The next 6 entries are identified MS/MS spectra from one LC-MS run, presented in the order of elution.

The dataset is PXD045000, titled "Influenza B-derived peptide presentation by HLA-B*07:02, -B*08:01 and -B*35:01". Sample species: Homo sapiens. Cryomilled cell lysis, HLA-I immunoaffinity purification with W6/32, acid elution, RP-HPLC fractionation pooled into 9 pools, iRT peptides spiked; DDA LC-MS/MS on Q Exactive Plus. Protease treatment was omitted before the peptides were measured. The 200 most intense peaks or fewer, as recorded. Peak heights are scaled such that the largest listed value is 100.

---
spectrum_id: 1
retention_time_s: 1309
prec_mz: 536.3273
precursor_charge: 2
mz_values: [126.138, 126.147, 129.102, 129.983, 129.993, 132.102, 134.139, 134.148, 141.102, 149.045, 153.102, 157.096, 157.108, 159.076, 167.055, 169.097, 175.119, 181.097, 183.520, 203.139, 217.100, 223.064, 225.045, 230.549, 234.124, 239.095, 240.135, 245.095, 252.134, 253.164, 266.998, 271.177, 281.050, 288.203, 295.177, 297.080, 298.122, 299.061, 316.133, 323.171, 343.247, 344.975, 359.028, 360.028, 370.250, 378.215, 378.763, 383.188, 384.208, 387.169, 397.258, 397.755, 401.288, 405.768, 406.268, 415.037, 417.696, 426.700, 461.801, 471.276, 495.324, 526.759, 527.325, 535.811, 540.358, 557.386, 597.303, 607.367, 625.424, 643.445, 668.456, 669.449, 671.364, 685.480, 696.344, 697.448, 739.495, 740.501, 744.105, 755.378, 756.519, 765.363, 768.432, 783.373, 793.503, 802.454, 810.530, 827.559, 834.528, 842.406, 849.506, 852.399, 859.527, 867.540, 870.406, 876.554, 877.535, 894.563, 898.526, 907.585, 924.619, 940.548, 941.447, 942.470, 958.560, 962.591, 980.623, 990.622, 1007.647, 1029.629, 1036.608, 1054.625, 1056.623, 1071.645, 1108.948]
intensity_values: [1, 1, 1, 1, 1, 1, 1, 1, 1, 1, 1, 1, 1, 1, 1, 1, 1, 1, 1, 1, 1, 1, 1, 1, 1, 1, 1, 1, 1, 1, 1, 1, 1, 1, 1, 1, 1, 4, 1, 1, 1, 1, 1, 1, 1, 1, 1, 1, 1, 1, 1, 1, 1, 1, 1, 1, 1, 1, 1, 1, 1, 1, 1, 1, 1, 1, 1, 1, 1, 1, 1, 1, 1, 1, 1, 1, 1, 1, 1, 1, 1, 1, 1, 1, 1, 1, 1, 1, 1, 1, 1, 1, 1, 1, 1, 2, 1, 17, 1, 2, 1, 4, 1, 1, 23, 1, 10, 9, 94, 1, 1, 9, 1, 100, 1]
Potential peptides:
1. M[+15.9949]PAAKRLRL - 90%
Chemical formula: C46H86N16O11S | Calculated mass: 1070.6383 Da | Explained intensity: 39% | Bonds covered: 8 of 8
Explained peaks:
| m/z | ion |
|---|---|
| 132.102 | y1 |
| 181.097 | b2-CH4SO |
| 217.100 | a2 |
| 245.095 | b2 |
| 252.134 | b3-CH4SO |
| 271.177 | y2-NH3 |
| 288.203 | y2 |
| 298.122 | b3-H2O |
| 316.133 | b3 |
| 323.171 | b4-CH4SO |
| 343.247 | y5^2 |
| 370.250 | y6-NH3^2 |
| 378.763 | y6^2 |
| 384.208 | b7-NH3^2 |
| 387.169 | b4 |
| 401.288 | y3 |
| 405.768 | y7-NH3^2 |
| 527.325 | parent-H2O^2 |
| 540.358 | y4-NH3 |
| 557.386 | y4 |
| 607.367 | b6-CH4SO |
| 668.456 | y5-NH3 |
| 671.364 | b6 |
| 685.480 | y5 |
| 739.495 | y6-NH3 |
| 740.501 | y6-NH3+i |
| 756.519 | y6 |
| 810.530 | y7-NH3 |
| 827.559 | y7 |
| 876.554 | b8-CH4SO |
| 907.585 | y8-NH3 |
| 924.619 | y8 |
| 940.548 | b8 |
| 1071.645 | parent |

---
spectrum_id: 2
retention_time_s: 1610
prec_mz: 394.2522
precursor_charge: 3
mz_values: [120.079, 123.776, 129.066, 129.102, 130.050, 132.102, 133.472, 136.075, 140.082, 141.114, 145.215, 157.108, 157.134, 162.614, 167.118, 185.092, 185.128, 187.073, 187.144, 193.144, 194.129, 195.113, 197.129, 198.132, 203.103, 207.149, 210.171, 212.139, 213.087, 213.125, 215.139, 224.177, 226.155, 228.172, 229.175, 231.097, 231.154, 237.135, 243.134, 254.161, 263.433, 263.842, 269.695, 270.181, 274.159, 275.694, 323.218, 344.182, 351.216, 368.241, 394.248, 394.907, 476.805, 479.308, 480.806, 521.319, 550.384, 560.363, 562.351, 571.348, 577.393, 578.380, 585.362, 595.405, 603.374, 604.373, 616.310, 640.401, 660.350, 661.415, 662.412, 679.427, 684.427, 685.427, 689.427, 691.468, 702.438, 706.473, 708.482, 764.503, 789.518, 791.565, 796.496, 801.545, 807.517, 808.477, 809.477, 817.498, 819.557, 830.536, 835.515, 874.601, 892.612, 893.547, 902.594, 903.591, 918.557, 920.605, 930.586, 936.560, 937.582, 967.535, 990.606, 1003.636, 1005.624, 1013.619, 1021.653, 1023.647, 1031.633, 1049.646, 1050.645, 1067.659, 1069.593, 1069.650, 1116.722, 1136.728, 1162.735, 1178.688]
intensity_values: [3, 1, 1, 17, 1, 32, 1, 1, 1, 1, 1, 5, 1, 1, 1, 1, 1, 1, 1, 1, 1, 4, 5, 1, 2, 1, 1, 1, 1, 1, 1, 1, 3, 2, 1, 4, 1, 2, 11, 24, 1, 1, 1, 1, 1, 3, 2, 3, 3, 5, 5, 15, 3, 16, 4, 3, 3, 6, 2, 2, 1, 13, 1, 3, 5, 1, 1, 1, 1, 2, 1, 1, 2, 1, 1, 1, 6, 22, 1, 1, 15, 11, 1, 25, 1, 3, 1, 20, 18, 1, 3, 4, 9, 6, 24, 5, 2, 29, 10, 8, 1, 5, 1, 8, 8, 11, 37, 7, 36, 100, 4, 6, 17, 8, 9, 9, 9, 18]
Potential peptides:
1. RPPKVKITEL - 99%
Chemical formula: C54H97N15O14 | Calculated mass: 1179.7339 Da | Explained intensity: 62% | Bonds covered: 8 of 9
Explained peaks:
| m/z | ion |
|---|---|
| 132.102 | y1 |
| 167.118 | internal PP-CO |
| 187.144 | internal IT-CO |
| 195.113 | internal PP |
| 197.129 | internal IT-H2O |
| 198.132 | internal IT-H2O+i |
| 203.103 | internal TE-CO |
| 213.087 | internal TE-H2O |
| 215.139 | internal IT |
| 226.155 | internal PK |
| 228.172 | internal KV |
| 229.175 | internal KV+i |
| 231.097 | internal TE |
| 231.154 | b4-H2O^2 |
| 237.135 | b2-NH3 |
| 243.134 | y2-H2O |
| 254.161 | b2 |
| 323.218 | a3 |
| 344.182 | y3-H2O |
| 351.216 | b3 |
| 479.308 | b4 |
| 550.384 | a5 |
| 560.363 | b5-H2O |
| 578.380 | b5 |
| 585.362 | y5-H2O |
| 603.374 | y5 |
| 604.373 | y5+i |
| 684.427 | y6-H2O |
| 685.427 | y6-H2O+i |
| 702.438 | y6 |
| 706.473 | b6 |
| 791.565 | a7 |
| 801.545 | b7-H2O |
| 819.557 | b7 |
| 830.536 | y7 |
| 892.612 | a8 |
| 902.594 | b8-H2O |
| 903.591 | b8-H2O+i |
| 920.605 | b8 |
| 1021.653 | a9 |
| 1031.633 | b9-H2O |
| 1049.646 | b9 |
| 1050.645 | b9+i |

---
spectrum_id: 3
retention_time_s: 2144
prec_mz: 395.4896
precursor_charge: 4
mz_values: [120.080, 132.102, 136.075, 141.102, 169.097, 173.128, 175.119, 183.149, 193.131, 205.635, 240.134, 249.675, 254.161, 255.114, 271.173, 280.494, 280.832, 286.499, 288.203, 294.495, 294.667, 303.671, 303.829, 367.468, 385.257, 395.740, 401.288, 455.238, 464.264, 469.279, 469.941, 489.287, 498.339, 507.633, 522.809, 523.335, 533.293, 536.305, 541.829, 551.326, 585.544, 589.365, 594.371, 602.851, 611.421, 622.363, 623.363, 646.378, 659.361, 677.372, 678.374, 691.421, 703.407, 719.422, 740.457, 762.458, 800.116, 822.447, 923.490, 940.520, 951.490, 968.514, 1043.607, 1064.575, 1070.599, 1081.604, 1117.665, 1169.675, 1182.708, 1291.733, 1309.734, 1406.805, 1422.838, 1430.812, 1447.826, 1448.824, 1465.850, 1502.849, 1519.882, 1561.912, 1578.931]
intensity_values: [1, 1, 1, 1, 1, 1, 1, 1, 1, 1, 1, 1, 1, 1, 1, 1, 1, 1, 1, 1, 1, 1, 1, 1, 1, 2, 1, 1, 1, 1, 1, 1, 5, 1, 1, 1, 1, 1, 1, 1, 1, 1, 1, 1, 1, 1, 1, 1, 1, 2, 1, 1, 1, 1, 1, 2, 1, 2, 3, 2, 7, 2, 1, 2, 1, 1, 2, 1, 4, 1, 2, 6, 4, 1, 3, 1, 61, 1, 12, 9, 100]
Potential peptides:
1. RPRSWRELPLRL - 90%
Chemical formula: C71H119N25O16 | Calculated mass: 1577.9267 Da | Explained intensity: 52% | Bonds covered: 10 of 11
Explained peaks:
| m/z | ion |
|---|---|
| 132.102 | y1 |
| 205.635 | b3^2 |
| 249.675 | y4^2 |
| 254.161 | b2 |
| 271.173 | y2-NH3 |
| 280.494 | b6^3 |
| 288.203 | y2 |
| 401.288 | y3 |
| 498.339 | y4 |
| 541.829 | y8^2 |
| 611.421 | y5 |
| 646.378 | b10^2 |
| 703.407 | y11-NH3^2 |
| 740.457 | y6 |
| 822.447 | b6-NH3 |
| 940.520 | a7 |
| 951.490 | b7-NH3 |
| 968.514 | b7 |
| 1064.575 | b8-NH3 |
| 1081.604 | b8 |
| 1169.675 | y9 |
| 1291.733 | b10 |
| 1422.838 | y11 |
| 1430.812 | b11-NH3 |
| 1447.826 | b11 |
| 1448.824 | b11+i |
| 1578.931 | parent |

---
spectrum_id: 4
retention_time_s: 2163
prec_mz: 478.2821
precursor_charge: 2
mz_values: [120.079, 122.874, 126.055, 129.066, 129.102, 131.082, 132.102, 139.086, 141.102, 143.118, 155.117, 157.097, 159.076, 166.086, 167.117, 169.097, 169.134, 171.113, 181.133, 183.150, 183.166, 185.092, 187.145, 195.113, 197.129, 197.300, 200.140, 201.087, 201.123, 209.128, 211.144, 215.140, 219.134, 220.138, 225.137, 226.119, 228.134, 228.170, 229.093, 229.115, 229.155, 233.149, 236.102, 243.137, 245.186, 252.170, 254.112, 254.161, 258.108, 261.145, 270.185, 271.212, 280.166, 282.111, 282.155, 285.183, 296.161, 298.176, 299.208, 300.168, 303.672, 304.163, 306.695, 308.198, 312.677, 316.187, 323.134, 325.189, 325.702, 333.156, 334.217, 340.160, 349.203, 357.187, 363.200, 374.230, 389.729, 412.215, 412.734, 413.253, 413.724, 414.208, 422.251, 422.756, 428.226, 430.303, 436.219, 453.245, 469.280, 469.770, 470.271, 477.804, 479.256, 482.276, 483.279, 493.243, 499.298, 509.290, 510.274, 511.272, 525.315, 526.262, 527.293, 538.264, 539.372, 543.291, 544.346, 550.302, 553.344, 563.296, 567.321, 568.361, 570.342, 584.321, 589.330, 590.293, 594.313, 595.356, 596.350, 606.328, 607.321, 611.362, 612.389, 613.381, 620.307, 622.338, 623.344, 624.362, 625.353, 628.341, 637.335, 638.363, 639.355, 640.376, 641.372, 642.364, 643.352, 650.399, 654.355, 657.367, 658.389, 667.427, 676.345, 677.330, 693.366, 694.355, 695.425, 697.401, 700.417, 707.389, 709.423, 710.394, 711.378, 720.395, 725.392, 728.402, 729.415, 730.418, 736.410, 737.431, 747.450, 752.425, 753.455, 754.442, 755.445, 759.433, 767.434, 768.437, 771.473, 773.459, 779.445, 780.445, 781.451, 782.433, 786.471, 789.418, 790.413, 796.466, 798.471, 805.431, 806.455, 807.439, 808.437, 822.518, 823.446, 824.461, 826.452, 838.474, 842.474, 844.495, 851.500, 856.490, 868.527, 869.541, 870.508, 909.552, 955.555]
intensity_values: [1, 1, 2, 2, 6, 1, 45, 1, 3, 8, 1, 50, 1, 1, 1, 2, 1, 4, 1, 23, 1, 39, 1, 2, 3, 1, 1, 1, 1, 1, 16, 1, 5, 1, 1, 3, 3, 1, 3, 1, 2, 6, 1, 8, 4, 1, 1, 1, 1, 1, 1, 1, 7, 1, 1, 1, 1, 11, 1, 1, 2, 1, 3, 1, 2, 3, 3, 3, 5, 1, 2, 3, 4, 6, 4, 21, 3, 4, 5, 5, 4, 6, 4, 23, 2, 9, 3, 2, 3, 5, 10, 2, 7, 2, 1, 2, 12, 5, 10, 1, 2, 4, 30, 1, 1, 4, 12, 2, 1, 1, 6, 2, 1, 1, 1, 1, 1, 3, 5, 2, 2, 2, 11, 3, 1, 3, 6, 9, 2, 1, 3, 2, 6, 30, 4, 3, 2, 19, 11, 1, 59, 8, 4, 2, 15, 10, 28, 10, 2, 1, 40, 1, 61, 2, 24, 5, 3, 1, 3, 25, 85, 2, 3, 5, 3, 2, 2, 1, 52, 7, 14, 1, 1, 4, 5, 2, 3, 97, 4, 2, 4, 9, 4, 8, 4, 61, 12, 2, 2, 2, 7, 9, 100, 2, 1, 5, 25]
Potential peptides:
1. SPLNNKGIL - 99%
Chemical formula: C42H74N12O13 | Calculated mass: 954.5498 Da | Explained intensity: 53% | Bonds covered: 8 of 8
Explained peaks:
| m/z | ion |
|---|---|
| 132.102 | y1 |
| 143.118 | internal GI-CO |
| 157.097 | a2 |
| 171.113 | internal GI |
| 183.150 | internal PL-CO |
| 185.092 | b2 |
| 200.140 | internal LN-CO |
| 211.144 | internal PL |
| 228.134 | internal LN |
| 229.093 | internal NN |
| 245.186 | y2 |
| 280.166 | b3-H2O |
| 298.176 | b3 |
| 299.208 | internal KGI |
| 300.168 | internal NKG |
| 325.189 | internal PLN |
| 357.187 | internal NNK |
| 412.215 | b4 |
| 412.734 | b8^2 |
| 413.253 | internal NKGI |
| 414.208 | internal NNKG |
| 430.303 | y4 |
| 469.280 | parent-H2O^2 |
| 469.770 | parent-NH3^2 |
| 470.271 | internal LNNK |
| 526.262 | b5 |
| 544.346 | y5 |
| 567.321 | internal PLNNK |
| 637.335 | b6-NH3 |
| 654.355 | b6 |
| 658.389 | y6 |
| 693.366 | b7-H2O |
| 694.355 | b7-NH3 |
| 711.378 | b7 |
| 754.442 | y7-NH3 |
| 755.445 | y7-NH3+i |
| 771.473 | y7 |
| 796.466 | a8 |
| 806.455 | b8-H2O |
| 807.439 | b8-NH3 |
| 808.437 | b8-NH3+i |
| 824.461 | b8 |
| 851.500 | y8-NH3 |
| 868.527 | y8 |
| 955.555 | parent |

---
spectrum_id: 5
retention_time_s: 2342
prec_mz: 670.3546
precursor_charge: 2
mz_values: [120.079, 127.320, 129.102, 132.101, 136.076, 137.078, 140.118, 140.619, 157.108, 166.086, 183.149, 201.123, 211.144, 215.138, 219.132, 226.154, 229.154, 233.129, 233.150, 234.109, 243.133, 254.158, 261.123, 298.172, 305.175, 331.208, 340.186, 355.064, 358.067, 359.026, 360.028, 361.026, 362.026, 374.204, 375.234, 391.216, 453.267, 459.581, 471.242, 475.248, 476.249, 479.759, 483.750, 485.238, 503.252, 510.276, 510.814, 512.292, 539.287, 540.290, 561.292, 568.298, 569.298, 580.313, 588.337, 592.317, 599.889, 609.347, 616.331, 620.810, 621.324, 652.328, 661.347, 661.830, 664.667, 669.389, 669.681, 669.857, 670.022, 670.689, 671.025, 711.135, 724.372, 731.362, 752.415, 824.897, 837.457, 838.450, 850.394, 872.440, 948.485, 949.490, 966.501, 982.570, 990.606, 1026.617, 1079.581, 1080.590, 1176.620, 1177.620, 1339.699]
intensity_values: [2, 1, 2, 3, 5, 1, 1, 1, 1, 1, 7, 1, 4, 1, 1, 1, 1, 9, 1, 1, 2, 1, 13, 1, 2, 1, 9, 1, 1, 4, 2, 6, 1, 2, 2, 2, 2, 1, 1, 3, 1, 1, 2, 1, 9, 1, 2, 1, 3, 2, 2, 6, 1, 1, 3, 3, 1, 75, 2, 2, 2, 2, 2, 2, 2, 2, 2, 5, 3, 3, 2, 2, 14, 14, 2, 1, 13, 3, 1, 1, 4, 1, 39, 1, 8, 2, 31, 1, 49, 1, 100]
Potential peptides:
1. YPIEIDPHRTV - 99%
Chemical formula: C61H94N16O18 | Calculated mass: 1338.6932 Da | Explained intensity: 83% | Bonds covered: 9 of 10
Explained peaks:
| m/z | ion |
|---|---|
| 136.076 | immonium Y |
| 137.078 | immonium Y+i |
| 183.149 | internal PI-CO |
| 201.123 | y2-H2O |
| 211.144 | internal PI |
| 215.138 | internal IE-CO |
| 219.132 | y2 |
| 233.129 | a2 |
| 243.133 | internal IE |
| 261.123 | b2 |
| 305.175 | y5^2 |
| 340.186 | internal PIE |
| 374.204 | b3 |
| 375.234 | y3 |
| 391.216 | internal PHR |
| 453.267 | internal PIEI |
| 471.242 | internal IEID |
| 475.248 | y8-NH3^2 |
| 483.750 | y8^2 |
| 485.238 | b4-H2O |
| 503.252 | b4 |
| 512.292 | y4 |
| 561.292 | b9^2 |
| 568.298 | internal PIEID |
| 569.298 | internal PIEID+i |
| 580.313 | y10-NH3^2 |
| 588.337 | a5 |
| 592.317 | y5-NH3 |
| 609.347 | y5 |
| 616.331 | b5 |
| 661.347 | parent-H2O^2 |
| 661.830 | parent-NH3^2 |
| 724.372 | y6 |
| 731.362 | b6 |
| 837.457 | y7 |
| 948.485 | y8-H2O |
| 949.490 | y8-H2O+i |
| 966.501 | y8 |
| 1079.581 | y9 |
| 1080.590 | y9+i |
| 1176.620 | y10 |
| 1177.620 | y10+i |
| 1339.699 | parent |

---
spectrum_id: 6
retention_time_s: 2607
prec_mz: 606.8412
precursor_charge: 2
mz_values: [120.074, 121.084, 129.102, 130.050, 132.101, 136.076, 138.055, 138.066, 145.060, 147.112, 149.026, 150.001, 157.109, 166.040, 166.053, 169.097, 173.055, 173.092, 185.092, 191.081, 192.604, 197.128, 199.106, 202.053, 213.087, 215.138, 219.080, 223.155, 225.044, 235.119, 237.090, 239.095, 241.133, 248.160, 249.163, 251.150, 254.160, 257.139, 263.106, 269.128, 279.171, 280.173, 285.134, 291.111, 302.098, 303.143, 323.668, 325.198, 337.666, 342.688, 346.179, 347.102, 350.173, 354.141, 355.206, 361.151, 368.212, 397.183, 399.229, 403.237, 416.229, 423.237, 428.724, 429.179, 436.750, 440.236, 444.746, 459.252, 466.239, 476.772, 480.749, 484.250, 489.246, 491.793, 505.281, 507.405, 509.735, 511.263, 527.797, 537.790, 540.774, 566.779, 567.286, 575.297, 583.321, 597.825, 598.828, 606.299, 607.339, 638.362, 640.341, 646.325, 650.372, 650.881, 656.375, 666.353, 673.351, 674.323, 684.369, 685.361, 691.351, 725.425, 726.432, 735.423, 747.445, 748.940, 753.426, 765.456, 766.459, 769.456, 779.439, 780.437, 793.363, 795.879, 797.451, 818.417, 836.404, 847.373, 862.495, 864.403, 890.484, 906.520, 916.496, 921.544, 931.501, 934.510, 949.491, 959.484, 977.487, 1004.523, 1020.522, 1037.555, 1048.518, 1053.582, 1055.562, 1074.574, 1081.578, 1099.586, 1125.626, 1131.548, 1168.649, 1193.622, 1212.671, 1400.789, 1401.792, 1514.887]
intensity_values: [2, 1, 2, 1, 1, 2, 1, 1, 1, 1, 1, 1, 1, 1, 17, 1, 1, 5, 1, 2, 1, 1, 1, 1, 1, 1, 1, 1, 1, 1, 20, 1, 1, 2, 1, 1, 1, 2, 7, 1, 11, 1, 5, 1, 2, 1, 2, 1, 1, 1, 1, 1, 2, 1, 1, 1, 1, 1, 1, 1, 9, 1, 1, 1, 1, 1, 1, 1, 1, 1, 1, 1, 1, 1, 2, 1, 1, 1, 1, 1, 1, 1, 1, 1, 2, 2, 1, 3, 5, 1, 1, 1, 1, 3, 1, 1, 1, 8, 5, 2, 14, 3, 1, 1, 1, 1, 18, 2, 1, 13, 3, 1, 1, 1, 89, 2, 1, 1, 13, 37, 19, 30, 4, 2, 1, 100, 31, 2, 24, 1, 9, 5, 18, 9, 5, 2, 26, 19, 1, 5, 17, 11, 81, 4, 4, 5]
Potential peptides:
1. TPREVTLHFL - 99%
Chemical formula: C56H89N15O15 | Calculated mass: 1211.6663 Da | Explained intensity: 48% | Bonds covered: 8 of 9
Explained peaks:
| m/z | ion |
|---|---|
| 132.101 | y1 |
| 199.106 | b2 |
| 279.171 | y2 |
| 280.173 | y2+i |
| 342.688 | b6^2 |
| 355.206 | b3 |
| 399.229 | b7^2 |
| 416.229 | y3 |
| 466.239 | b4-H2O |
| 484.250 | b4 |
| 583.321 | b5 |
| 656.375 | a6 |
| 666.353 | b6-H2O |
| 684.369 | b6 |
| 769.456 | a7 |
| 779.439 | b7-H2O |
| 780.437 | b7-H2O+i |
| 797.451 | b7 |
| 906.520 | a8 |
| 916.496 | b8-H2O |
| 934.510 | b8 |
| 1053.582 | a9 |
| 1081.578 | b9 |
| 1212.671 | parent |
Probable second peptide in the scan: APRDAYWIAM[+15.9949] (2+, m/z 605.29): y1 166.053, b2 169.097, y2 237.090, b3 325.198, y3 350.173, b5 511.263, b6 674.323